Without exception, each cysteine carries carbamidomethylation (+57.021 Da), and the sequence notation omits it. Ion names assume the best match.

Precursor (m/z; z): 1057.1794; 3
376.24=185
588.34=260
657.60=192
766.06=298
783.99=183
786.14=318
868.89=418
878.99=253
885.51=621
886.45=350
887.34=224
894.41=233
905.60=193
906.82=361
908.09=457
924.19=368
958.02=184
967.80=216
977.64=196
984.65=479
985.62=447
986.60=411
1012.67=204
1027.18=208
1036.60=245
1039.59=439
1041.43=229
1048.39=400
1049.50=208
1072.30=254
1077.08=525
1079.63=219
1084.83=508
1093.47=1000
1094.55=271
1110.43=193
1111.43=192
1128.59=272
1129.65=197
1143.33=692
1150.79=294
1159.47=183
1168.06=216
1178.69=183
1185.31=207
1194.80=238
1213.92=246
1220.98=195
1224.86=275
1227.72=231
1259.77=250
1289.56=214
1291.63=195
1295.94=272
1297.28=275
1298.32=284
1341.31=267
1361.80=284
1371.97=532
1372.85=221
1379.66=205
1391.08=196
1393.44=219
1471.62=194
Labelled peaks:
- 376.24: y3
- 588.34: y5
- 1178.69: y10
- 1379.66: y12
- 905.60: y17^2
- 1093.47: y20^2
- 1143.33: y21^2
- 1471.62: y27^2
- 885.51: b8
- 984.65: b9
- 1259.77: b11
- 1291.63: b24^2
- 1341.31: b25^2
- 886.45: b8 isotope
Best candidate: LDAEFPLVVFQTGSGTQSNMN[+0.9840]TNEVISNR
Estimated confidence: 45%
Other possibilities: LDAEFPLVVFQTGSGTQSNMNTN[+0.9840]EVISNR - 20%; LDAEFPLVVFQTGSGTQSN[+0.9840]MNTNEVISNR - 15%
Same sequence; the site is what is uncertain.
Source protein: Fumarate hydratase class II (fumC, U1FE75)
Observed mass: 3168.516 Da

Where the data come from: Biological source: Cutibacterium granulosum DSM 20700. Digestion enzyme: trypsin. Data were collected with CID fragmentation on Orbitrap Fusion Lumos. MS2 resolution: low (0.5 m/z tolerance).